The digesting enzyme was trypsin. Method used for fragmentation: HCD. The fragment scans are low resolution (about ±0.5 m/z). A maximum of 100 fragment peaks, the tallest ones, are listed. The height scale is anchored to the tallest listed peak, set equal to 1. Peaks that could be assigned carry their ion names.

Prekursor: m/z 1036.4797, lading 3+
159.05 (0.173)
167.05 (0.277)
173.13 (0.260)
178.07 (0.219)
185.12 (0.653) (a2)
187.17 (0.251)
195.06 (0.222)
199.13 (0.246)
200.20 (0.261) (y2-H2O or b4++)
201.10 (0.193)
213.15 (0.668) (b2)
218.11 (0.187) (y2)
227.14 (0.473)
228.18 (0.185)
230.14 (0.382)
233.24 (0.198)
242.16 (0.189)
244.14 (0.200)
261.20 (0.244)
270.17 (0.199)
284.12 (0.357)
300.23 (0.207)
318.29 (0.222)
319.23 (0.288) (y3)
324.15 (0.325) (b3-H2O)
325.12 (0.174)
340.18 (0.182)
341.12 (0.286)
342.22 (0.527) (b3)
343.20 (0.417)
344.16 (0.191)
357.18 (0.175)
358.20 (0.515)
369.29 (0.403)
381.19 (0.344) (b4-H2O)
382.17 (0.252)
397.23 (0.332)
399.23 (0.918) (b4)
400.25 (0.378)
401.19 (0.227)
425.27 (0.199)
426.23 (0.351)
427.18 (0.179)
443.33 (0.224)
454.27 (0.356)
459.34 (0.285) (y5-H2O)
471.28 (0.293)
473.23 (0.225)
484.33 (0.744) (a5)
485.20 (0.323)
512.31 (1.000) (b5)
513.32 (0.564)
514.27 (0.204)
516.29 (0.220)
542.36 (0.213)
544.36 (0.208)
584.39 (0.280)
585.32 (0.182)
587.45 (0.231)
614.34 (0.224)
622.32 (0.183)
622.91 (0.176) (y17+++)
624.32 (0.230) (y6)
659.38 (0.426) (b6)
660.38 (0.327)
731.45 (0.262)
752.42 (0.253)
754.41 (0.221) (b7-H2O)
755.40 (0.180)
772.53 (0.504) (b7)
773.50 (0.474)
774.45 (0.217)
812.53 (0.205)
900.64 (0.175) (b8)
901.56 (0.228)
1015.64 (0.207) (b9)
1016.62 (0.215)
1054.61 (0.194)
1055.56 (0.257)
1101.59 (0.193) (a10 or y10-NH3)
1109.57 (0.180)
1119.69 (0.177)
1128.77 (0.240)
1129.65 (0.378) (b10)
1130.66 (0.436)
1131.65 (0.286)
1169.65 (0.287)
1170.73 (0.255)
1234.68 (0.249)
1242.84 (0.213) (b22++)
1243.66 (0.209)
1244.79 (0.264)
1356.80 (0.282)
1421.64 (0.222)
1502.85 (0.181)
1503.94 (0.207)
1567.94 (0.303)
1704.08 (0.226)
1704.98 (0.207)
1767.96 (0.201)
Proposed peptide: DPEGLFLQDNIVAEFSVDENGH(+57.02)M(+15.99)SATAK
Assignment confidence: outside chance, 30%
Also possible: another sequence or form - favoured, 70%
Precursor neutral mass: 3106.417 Da